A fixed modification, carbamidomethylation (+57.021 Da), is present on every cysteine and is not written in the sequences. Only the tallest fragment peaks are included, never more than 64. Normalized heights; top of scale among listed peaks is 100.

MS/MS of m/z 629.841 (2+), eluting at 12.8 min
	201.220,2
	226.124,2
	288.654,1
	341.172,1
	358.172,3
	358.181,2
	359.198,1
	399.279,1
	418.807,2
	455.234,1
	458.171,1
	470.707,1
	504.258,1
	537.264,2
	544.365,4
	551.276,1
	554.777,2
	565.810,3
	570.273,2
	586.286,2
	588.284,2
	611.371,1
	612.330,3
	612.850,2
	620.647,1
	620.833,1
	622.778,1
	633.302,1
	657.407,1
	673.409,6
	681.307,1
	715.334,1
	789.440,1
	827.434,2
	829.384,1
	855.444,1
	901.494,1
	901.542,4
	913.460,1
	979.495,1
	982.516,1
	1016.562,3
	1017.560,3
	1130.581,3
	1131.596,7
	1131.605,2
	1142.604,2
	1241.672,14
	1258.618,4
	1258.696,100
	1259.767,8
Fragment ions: 544.37 -> y4, 673.41 -> y5 +E, 901.49 -> y7 +LD, 1130.58 -> y9 +ND, 358.17 -> b3 +KND, 586.29 -> b5 +LD, 715.33 -> b6 +E, 620.83 -> precursor-H2O(2+)
Call: KNDLDEQIKR - fairly confident, 90%
Modifications: none
Elemental formula: C52H91N17O19
Calculated monoisotopic mass: 1257.6677 Da
Explained intensity: 10%
Observed mass: 1257.667 Da

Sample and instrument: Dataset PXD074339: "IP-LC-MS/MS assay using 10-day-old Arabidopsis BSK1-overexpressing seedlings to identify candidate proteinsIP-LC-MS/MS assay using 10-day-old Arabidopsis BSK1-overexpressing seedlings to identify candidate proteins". Taxon: Arabidopsis thaliana. Experimental condition: material: seedlings; time: 10 days; extract: anti-GFP immunoprecipitation. Proteins were cut into peptides with trypsin. Run on timsTOF Pro, fragmented with CID.